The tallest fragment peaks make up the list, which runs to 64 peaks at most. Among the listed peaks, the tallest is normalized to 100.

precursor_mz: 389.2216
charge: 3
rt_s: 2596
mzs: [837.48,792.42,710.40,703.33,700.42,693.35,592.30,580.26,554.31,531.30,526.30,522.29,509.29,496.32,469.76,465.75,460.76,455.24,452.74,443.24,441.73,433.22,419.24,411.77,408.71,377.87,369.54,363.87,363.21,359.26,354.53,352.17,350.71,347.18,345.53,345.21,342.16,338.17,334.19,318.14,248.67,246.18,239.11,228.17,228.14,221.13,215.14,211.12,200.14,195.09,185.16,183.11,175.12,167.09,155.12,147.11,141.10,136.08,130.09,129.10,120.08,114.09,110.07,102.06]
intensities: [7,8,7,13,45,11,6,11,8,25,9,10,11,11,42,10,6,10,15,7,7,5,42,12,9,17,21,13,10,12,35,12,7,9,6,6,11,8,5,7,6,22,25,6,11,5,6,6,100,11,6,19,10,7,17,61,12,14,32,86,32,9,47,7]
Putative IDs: {"NITHGFHLVK": "secure"}
Mods: none; Chemical formula: C54H84N16O13; Theoretical neutral mass: 1164.6404 Da; Precursor error: +2.2 ppm; Bonds covered: 8 of 9; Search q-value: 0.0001; Neutral mass: 1164.643 Da
Peak annotations: a2 200.14, y1-H2O 129.10, y1 147.11, imm(H) 110.07, y6 700.42, y8^2 469.76, y7^2 419.24, y1-NH3 130.09, imm(F) 120.08, internal-TH 239.11, y2 246.18, y3 359.26, b2 228.14, internal-HG 195.09, y4 496.32, internal-HGF 342.16, internal-GFHL 455.24, y9^2 526.30, y7 837.48, internal-HG-CO 167.09, y6^2 350.71, internal-IT 215.14, y4^2 248.67, y2-H2O 228.17, internal-TH-CO 211.12, y8-H2O^2 460.76

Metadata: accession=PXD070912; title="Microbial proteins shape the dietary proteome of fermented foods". Sample conditions: material: tempeh; extract: SDS lysate, S-Trap tryptic peptides. Cleaved with trypsin. Data were collected with HCD fragmentation on Orbitrap Exploris 480.